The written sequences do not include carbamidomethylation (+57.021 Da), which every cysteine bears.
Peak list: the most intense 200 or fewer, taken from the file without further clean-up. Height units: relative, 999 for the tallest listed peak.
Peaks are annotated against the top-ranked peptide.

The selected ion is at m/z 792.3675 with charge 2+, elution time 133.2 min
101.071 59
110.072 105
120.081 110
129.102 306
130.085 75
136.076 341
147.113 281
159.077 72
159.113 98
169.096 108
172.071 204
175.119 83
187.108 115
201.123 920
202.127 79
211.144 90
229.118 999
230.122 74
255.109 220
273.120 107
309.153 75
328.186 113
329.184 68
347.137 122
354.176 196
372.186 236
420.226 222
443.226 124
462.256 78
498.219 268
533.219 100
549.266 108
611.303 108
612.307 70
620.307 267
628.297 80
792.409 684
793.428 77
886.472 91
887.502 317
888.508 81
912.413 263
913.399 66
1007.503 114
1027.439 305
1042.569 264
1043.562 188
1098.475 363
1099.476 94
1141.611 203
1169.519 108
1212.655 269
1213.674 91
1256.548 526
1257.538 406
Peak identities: 147.113 -> y1, 420.226 -> y3, 549.266 -> y4, 620.307 -> y5, 912.413 -> y7, 1027.439 -> y8, 1098.475 -> y9, 1169.519 -> y10, 1256.548 -> y11, 229.118 -> b2, 328.186 -> b3, 129.102 -> y1-H2O, 130.085 -> y1-NH3, 201.123 -> a2, 159.077 -> int(SA), 159.113 -> int(VS-CO), 169.096 -> int(VS-H2O), 187.108 -> int(VS), 329.184 -> int(VSAA), 136.076 -> immonium Y, 202.127 -> a2+i, 230.122 -> b2+i, 1099.476 -> y9+i
Ranking:
  DLVSAADYEAECLK (firm, 99%)
Theoretical neutral mass: 1582.7185 Da; Error: +1.2 ppm; Bonds covered: 10 of 13; Measured neutral mass: 1582.720 Da; Residues whose order the peaks leave open: D1-L2, Y8-E9, C12-L13

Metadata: Proteins were digested with trypsin. What were the spectra measured on? Q Exactive.